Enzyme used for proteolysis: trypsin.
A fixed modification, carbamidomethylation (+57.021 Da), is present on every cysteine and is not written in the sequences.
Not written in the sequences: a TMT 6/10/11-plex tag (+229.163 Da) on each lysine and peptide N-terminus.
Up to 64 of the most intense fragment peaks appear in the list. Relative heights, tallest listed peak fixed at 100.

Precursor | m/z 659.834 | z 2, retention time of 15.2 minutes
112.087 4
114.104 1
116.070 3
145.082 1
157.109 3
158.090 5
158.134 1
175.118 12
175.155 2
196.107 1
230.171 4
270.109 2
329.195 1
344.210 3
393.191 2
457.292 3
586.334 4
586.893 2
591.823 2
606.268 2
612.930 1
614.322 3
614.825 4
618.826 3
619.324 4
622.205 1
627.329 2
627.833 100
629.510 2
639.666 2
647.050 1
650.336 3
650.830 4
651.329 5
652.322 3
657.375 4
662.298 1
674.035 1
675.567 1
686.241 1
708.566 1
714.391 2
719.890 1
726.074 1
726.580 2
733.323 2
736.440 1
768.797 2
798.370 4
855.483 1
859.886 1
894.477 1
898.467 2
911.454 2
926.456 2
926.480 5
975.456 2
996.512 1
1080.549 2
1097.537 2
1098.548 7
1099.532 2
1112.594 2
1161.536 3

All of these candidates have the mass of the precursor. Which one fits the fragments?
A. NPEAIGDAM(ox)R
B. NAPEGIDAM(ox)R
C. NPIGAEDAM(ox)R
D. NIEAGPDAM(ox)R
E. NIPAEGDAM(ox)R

The answer is D. Ion matches (b and y): 5 for A, 5 for B, 5 for C, 11 for D and 6 for E.

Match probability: 99%
Identified fragments: [(112.087, "immonium R-NH3"), (157.109, "y1-H2O"), (158.090, "y1-NH3"), (175.118, "y1"), (230.171, "intact tag"), (270.109, "GPD internal"), (329.195, "y3-CH4SO"), (344.210, "b1"), (393.191, "y3"), (457.292, "b2"), (586.334, "b3"), (627.833, "precursor-CH4SO++"), (650.830, "precursor-H2O++"), (651.329, "precursor-NH3++"), (657.375, "b4"), (662.298, "y6"), (714.391, "b5"), (733.323, "y7"), (798.370, "y8-CH4SO"), (911.454, "y9-CH4SO"), (926.480, "b7"), (975.456, "y9"), (1080.549, "b9-CH4SO")]